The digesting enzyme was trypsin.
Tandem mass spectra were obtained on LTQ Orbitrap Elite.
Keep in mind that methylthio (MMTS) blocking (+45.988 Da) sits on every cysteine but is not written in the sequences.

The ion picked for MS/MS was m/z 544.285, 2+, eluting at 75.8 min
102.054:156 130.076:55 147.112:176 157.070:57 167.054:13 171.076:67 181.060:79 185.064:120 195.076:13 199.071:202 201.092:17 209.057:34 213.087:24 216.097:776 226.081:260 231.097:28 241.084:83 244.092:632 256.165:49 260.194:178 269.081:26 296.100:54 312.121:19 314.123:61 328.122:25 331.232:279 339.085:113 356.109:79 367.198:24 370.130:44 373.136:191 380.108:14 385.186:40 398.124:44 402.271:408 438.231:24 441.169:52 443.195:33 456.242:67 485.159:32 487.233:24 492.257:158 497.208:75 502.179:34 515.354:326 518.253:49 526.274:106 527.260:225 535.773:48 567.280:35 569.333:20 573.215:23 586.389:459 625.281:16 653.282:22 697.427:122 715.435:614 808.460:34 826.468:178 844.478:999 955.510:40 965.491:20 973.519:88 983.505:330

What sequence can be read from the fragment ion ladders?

The precursor appears at m/z 544.285 with charge 2+; its neutral mass is 1086.555 Da.

With water plus a proton (19.018) as the starting point, the y ladder from the C-terminus reads:
y1 147.112: +128.094 = K
y2 260.194: +113.082 = L/I
y3 331.232: +71.038 = A
y4 402.271: +71.039 = A
y5 515.354: +113.083 = L/I
y6 586.389: +71.035 = A
y7 715.435: +129.046 = E
y8 844.478: +129.043 = E
y9 973.519: +129.041 = E
Delta (MH+ - last y): 114.04 = N

b series read N-terminus first; origin at a proton (1.007):
b2 244.092: +243.085 = a gap consistent with D + Q, or E + N, or G + W
b3 373.136: +129.044 = E
b4 502.179: +129.043 = E
b5 573.215: +71.036 = A

We match the spectrum to NEEEALAALK, calculated mass 1086.556 Da. The masses do not tell L from I, so that choice is not read from the ladders.

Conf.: almost certain, 99%
Ions assigned: 147.112 -> y1, 260.194 -> y2, 331.232 -> y3, 402.271 -> y4, 515.354 -> y5, 586.389 -> y6, 715.435 -> y7, 844.478 -> y8, 973.519 -> y9, 244.092 -> b2, 373.136 -> b3, 502.179 -> b4, 573.215 -> b5, 697.427 -> y7-H2O, 826.468 -> y8-H2O, 955.510 -> y9-H2O, 226.081 -> b2-H2O, 356.109 -> b3-NH3, 216.097 -> a2, 535.773 -> prec-NH3++, 256.165 -> int ALA, 102.054 -> E immonium